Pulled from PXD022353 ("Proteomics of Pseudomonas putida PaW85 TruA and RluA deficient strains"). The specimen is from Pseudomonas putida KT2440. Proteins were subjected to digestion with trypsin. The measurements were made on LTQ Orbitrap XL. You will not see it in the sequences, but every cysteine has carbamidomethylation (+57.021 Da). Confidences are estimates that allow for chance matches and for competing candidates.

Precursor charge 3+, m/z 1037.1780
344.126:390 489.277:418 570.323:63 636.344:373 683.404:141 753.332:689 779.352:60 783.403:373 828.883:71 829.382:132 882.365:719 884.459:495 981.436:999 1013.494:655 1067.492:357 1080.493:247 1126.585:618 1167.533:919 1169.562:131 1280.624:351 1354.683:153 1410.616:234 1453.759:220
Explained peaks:
1013.49  y8
1126.59  y9
884.46  y7
489.28  y4
344.13  internal-PMD
783.40  y6
636.34  y5
1067.49  b9
1410.62  b12
1453.76  y12
1354.68  y11
Suggested sequence: VVLFNDDYTPMDFVVEVLETFFSLNR
Assignment confidence: probable, 90%
Mods: none
Formula: C145H213N31O43S
Error: -1.0 ppm
Protein: ATP-dependent Clp protease adapter protein ClpS (clpS, Q88FS4)
Protein positions: 43-68
Protein's organism: Pseudomonas putida
Precursor neutral mass: 3108.512 Da
Residues the ladder does not order: V1-T9, P10-D12, F13-V14, E16-V17, S23-R26